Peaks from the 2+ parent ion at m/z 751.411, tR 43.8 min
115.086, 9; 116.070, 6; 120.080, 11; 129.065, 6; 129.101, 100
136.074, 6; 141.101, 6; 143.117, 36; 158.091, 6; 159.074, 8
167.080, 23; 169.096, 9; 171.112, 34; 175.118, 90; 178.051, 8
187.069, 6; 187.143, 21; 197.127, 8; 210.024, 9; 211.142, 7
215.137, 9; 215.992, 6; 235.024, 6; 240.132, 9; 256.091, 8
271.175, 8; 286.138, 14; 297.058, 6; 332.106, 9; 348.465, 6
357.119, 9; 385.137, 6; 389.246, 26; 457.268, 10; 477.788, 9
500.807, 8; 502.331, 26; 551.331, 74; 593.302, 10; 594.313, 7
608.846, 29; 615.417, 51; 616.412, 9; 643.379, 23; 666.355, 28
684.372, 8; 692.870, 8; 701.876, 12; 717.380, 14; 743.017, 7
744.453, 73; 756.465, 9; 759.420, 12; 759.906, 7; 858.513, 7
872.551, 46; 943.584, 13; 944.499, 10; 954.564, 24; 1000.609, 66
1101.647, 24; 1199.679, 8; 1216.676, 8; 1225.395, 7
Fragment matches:
175.118,y1
389.246,y3
502.331,y4
615.417,y5
744.453,y6
872.551,y7
943.584,y8
1000.609,y9
500.807,y9^2
1101.647,y10
551.331,y10^2
1216.676,y11
608.846,y11^2
666.355,y12^2
701.876,y13^2
171.112,b2
286.138,b3
158.091,y1-NH3
271.175,y2-NH3
692.870,y13-H2O^2
143.117,a2
129.065,GA internal
159.074,TG internal
187.069,AD internal
187.143,LT-CO internal
197.127,LT-H2O internal
215.137,LT internal
332.106,DN[Deamidated]T internal
Potential peptides: {"VADN[Deamidated]TGAKEILTIR": 0.99}
PTMs: deamidation on N4
Monoisotopic mass: 1500.8148 Da
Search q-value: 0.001
From protein: Large ribosomal subunit protein uL14 (rplN, Q9L0D0)
Taxon: Streptomyces coelicolor
Order not fixed by the main ion series: T12-I13

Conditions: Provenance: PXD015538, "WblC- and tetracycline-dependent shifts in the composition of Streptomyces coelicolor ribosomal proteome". The material is from Streptomyces coelicolor A3(2). The sample: strain: A3(2); material: 70S ribosome fraction; genotype: wblC deletion mutant; treatment: tetracycline; dose: 0.25 µg/ml; time: 2 h. The sample was digested using trypsin. The fragmentation method was HCD, and the measurements were made on Q Exactive.